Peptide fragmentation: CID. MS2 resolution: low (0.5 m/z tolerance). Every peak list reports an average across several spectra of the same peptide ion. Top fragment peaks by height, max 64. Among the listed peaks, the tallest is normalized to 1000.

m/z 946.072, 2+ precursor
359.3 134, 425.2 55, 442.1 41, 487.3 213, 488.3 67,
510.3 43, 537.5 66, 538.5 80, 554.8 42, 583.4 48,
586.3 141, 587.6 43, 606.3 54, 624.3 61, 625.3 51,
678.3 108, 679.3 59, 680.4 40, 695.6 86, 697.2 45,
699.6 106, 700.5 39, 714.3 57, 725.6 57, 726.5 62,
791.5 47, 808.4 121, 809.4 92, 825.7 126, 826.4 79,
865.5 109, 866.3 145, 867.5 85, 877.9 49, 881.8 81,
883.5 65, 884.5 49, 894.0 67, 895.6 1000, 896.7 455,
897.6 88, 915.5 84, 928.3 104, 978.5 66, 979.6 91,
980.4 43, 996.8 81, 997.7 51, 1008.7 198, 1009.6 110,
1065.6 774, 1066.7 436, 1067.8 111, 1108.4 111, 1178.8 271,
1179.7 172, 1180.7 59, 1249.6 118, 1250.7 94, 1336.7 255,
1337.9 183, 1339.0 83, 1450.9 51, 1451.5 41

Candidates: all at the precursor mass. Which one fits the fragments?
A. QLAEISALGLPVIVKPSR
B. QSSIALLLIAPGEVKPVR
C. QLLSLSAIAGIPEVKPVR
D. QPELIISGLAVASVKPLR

Best fit: A
Matched fragment ions of the b and y series: 18 for A, 6 for B, 13 for C and 2 for D.

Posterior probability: 99%
Peak assignments:
| m/z | ion |
|---|---|
| 359.3 | y3+ |
| 425.2 | b4-NH3+ |
| 442.1 | b4+ |
| 487.3 | y4+ |
| 488.3 | y4+ isotope |
| 537.5 | b5-H2O+ |
| 538.5 | b5-NH3+ |
| 586.3 | y5+ |
| 624.3 | b6-H2O+ |
| 699.6 | y6+ |
| 700.5 | y6+ isotope |
| 725.6 | y14++ |
| 808.4 | b8-H2O+ |
| 825.7 | y16++ |
| 826.4 | b8+ |
| 865.5 | b9-H2O+ |
| 883.5 | b9+ |
| 895.6 | y8+ |
| 896.7 | y8+ isotope |
| 978.5 | b10-H2O+ |
| 979.6 | b10-NH3+ |
| 980.4 | b10-NH3+ isotope |
| 996.8 | b10+ |
| 997.7 | b10+ isotope |
| 1008.7 | y9+ |
| 1009.6 | y9+ isotope |
| 1065.6 | y10+ |
| 1066.7 | y10+ isotope |
| 1178.8 | y11+ |
| 1179.7 | y11+ isotope |
| 1249.6 | y12+ |
| 1250.7 | y12+ isotope |
| 1336.7 | y13+ |